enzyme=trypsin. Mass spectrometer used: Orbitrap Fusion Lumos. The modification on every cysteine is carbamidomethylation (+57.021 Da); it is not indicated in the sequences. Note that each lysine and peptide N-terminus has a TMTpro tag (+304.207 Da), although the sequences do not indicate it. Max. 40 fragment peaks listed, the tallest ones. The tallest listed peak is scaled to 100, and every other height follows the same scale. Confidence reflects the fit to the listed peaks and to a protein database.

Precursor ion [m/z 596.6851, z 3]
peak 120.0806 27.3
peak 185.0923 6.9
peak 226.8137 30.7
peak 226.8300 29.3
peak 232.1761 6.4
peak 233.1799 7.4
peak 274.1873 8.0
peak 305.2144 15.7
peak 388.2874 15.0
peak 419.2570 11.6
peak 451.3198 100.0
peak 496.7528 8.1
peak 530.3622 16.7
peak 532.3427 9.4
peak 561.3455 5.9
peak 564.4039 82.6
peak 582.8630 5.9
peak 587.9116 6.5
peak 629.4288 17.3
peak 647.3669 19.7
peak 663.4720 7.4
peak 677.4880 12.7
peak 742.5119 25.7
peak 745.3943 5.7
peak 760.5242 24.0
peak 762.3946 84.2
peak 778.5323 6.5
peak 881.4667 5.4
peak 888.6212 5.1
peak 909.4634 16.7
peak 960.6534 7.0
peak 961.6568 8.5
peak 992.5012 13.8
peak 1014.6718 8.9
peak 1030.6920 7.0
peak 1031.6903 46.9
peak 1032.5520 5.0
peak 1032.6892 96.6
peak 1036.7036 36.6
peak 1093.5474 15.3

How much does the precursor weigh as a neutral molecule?
The neutral mass is 1787.033 Da, from (m/z − 1.00728) × 3.

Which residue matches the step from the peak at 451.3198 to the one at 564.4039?
The peaks are 113.0841 apart, matching leucine or isoleucine (L/I) with residue mass 113.0841.

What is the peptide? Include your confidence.
NLDDFTTLLK (very high, 99%)

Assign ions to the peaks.
- y1+, 451.3198
- y2+, 564.4039
- y3+, 677.4880
- y4+, 778.5323
- b1+, 419.2570
- b2+, 532.3427
- b3+, 647.3669
- b4+, 762.3946
- b5+, 909.4634
- y4-H2O+, 760.5242
- b6-H2O+, 992.5012
- b7-H2O+, 1093.5474
- a5+, 881.4667
- imm(F), 120.0806
- intact tag, 305.2144

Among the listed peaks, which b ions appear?
b1, b2, b3, b4 and b5.

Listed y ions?
y1, y2, y3 and y4.

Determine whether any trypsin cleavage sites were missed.
No, none.